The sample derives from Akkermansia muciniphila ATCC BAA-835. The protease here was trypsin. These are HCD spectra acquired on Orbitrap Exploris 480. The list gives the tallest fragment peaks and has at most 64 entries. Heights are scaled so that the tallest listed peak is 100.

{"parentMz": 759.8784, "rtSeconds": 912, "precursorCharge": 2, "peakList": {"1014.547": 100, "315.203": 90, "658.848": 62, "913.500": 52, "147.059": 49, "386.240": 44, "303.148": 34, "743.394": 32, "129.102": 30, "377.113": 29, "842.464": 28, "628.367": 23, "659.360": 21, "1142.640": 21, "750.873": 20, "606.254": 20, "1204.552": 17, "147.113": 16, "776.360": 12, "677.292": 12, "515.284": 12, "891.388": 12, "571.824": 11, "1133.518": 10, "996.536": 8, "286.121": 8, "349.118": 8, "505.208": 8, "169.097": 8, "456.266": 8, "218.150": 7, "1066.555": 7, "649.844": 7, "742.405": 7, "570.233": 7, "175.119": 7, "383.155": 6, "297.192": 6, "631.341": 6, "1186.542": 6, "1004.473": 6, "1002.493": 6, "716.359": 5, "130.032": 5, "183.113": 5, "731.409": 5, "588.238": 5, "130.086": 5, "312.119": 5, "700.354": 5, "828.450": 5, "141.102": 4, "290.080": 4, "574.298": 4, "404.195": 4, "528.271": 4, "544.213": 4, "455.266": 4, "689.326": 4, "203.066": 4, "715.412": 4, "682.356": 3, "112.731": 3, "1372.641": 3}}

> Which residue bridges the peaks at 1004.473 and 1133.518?
Observed 129.045, residue mass 129.043, matched to glutamate (E).

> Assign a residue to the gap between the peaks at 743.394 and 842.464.
Observed 99.070, residue mass 99.068, matched to valine (V).

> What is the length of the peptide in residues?
Peptide length = 14 residues.

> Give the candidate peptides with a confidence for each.
SDC[Propionamide]KTAVDLEAPAK
Est. probability: 90%

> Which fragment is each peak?
129.102 [y1-H2O+], 130.086 [y1-NH3+], 141.102 [AP-CO internal], 147.113 [y1+], 169.097 [AP internal], 203.066 [b2+], 218.150 [y2+], 290.080 [DC[Propionamide] internal], 297.192 [y3-H2O+], 303.148 [C[Propionamide]K internal], 315.203 [y3+], 349.118 [a3+], 377.113 [b3+], 386.240 [y4+], 404.195 [C[Propionamide]KT internal], 505.208 [b4+], 515.284 [y5+], 571.824 [y11++], 606.254 [b5+], 628.367 [y6+], 649.844 [y12-H2O++], 658.848 [y12++], 677.292 [b6+], 716.359 [y13++], 743.394 [y7+], 750.873 [prec-H2O++], 776.360 [b7+], 842.464 [y8+], 891.388 [b8+], 913.500 [y9+], 996.536 [y10-H2O+], 1004.473 [b9+], 1014.547 [y10+], 1133.518 [b10+], 1142.640 [y11+], 1186.542 [b11-H2O+], 1204.552 [b11+], 1372.641 [b13+]